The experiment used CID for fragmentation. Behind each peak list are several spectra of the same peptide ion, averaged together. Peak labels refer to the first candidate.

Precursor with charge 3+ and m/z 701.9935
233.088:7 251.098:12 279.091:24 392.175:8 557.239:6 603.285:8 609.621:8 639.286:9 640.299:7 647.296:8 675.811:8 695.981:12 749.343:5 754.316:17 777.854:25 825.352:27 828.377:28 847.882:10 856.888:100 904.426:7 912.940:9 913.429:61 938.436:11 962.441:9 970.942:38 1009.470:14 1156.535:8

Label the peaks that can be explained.
639.286 y5, 825.352 y7 +AN[Deamidated], 938.436 y8 +I, 1009.470 y9 +A, 1156.535 y10 +F, 647.296 y11^2 +H, 749.343 y13^2 +FG, 777.854 y14^2 +G, 828.377 y15^2 +T, 856.888 y16^2 +G, 913.429 y17^2 +I, 970.942 y18^2 +D, 279.091 b2 +YD, 392.175 b3 +I, 640.299 b12^2, 675.811 b13^2 +A, 847.882 y16-18^2, 904.426 y17-18^2, 251.098 a2, 695.981 p-18^3

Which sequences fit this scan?
YDIGTGFGHFAIAN[Deamidated]DDVYK
Certainty: 0.99

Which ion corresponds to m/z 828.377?
m/z 828.377, ion y15^2, the last 15 residues (TGFGHFAIANDDVYK), charge 2+.

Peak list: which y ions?
y5, y7, y8, y9, y10, y11, y13, y14, y15, y16, y17 and y18.